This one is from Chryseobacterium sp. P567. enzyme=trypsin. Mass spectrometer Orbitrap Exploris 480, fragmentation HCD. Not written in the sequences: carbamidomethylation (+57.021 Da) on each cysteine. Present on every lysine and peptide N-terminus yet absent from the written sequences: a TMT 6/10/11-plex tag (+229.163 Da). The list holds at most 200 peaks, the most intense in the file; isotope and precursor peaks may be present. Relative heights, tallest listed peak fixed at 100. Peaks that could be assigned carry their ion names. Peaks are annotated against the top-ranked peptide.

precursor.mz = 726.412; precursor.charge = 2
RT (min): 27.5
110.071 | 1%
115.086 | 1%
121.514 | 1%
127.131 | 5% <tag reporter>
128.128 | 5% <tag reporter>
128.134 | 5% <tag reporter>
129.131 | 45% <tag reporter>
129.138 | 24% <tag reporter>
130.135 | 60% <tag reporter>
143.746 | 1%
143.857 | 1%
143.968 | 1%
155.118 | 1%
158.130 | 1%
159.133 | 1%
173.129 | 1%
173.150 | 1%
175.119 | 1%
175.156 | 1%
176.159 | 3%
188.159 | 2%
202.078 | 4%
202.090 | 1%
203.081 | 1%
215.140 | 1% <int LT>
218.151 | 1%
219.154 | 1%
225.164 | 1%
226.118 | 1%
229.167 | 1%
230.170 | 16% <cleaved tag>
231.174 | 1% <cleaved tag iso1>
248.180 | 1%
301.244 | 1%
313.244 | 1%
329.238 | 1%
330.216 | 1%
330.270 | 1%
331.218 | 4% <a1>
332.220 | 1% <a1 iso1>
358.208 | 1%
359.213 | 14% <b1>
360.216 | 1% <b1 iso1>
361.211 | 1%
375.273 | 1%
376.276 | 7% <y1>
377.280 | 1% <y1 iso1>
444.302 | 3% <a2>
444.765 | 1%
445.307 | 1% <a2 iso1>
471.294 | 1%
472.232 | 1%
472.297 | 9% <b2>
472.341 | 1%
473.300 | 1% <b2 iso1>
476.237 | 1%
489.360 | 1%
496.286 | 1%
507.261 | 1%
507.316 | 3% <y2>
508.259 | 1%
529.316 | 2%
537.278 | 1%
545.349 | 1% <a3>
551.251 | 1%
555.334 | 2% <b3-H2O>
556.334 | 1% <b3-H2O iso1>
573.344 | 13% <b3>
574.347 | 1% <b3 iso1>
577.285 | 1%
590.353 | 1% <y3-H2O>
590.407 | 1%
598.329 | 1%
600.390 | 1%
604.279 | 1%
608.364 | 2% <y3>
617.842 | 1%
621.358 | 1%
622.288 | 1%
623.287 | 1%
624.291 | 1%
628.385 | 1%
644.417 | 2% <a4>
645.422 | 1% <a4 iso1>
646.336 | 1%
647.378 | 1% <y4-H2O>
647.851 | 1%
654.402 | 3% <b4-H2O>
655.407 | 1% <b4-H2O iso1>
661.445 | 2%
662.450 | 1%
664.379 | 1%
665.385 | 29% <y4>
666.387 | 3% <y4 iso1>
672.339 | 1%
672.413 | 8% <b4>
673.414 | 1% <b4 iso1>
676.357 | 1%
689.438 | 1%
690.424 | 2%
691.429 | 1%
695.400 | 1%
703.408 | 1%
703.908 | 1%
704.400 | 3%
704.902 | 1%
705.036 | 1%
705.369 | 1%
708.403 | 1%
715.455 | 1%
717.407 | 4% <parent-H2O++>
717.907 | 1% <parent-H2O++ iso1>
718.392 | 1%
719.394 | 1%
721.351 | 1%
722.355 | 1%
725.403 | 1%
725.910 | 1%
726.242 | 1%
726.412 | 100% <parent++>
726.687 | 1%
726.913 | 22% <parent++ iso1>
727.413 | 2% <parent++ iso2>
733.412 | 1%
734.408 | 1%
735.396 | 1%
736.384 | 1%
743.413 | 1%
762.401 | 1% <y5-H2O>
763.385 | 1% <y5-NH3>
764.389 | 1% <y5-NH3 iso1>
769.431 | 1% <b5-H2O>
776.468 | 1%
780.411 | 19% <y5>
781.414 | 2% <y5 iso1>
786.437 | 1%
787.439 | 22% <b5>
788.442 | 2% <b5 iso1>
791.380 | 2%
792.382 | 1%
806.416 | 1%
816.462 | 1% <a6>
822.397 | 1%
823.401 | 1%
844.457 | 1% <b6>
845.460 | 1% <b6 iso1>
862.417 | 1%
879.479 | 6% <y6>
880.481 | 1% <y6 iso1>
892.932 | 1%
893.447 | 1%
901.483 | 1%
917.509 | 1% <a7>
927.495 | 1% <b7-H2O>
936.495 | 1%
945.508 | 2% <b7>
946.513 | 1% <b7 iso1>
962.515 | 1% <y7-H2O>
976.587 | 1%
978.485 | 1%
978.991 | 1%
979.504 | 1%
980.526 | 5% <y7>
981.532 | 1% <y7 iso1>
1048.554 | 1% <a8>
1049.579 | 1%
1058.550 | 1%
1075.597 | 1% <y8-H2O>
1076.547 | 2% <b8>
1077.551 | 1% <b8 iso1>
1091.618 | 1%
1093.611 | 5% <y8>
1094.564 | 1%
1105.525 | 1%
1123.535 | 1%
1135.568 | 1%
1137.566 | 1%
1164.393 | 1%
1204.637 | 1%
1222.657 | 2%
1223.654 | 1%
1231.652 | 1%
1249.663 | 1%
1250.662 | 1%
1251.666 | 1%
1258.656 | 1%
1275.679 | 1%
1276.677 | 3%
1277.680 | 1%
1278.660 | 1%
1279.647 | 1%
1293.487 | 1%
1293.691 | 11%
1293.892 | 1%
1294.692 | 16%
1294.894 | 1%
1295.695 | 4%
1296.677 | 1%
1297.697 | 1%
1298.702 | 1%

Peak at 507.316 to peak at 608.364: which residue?
With a residue mass of 101.048, threonine (T) matches the gap of 101.048.

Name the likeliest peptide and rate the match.
1) ELTVN[Deamidated]GTMK, probability 0.99

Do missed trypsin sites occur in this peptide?
Missed sites: 0.

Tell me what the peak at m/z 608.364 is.
m/z 608.364 is y3: the last 3 residues (TMK), charge 1+.